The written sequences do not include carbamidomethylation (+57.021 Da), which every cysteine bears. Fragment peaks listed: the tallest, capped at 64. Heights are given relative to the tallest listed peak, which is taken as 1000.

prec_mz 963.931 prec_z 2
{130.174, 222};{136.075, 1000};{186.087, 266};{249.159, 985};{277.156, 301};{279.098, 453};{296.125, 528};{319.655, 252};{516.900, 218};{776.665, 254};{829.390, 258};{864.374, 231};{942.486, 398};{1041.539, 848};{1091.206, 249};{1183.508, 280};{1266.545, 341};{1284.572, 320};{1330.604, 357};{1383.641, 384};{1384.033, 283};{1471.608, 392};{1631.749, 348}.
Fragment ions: 136.075 -> immonium Y, 186.087 -> int AN, 249.159 -> a2+, 277.156 -> b2+, 279.098 -> y2-NH3+, 296.125 -> y2+, 829.390 -> b7+, 942.486 -> b8+, 1041.539 -> b9+, 1330.604 -> b11+, 1631.749 -> b14+
Ranking:
- YLSDNVHLVCEETANY: 0.90
Modifications: only the fixed ones
Monoisotopic mass: 1925.8465 Da
Matched intensity: 63%
Protein: Hsp90 co-chaperone Cdc37 (CDC37, Q16543)
Neutral mass: 1925.847 Da
Order taken from the database: Y1-L2, S3-H7, C10-E11, E12-A14, N15-Y16

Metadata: In terms of species, the sample is from Homo sapiens. Protein cleavage by trypsin. Instrument of acquisition: Orbitrap Eclipse.